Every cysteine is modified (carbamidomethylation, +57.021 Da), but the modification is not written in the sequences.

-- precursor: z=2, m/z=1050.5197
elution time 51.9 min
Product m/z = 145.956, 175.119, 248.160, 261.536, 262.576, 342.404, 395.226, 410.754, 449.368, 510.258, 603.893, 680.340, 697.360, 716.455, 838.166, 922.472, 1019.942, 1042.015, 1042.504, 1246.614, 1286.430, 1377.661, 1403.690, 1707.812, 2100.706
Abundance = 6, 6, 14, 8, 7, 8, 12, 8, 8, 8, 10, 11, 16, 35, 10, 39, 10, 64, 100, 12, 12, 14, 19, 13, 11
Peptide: QEPVSRPPPTSSNGGVDFTK
Assignment confidence: strong
Molecular formula: C90H142N26O32 | Calculated monoisotopic mass: 2099.0283 Da | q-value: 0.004 | Order not fixed by the main ion series: Q1-R6, P7-N13, G14-V16, T19-K20
Annotation: 248.160 (y2), 395.226 (y3), 510.258 (y4), 680.340 (b6-17), 697.360 (b6), 1042.015 (precursor-17^2), 1246.614 (b12-17), 1377.661 (b13), 1403.690 (y14)

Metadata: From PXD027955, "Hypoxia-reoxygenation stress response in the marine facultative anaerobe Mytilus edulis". The sample material stems from Mytilus edulis. The sample: material: digestive gland mitochondria; extract: phosphoprotein enrichment; treatment: hypoxia-reoxygenation (10 min anoxia, 15 min reoxygenation). Digestion protease: trypsin. The data come from Q Exactive.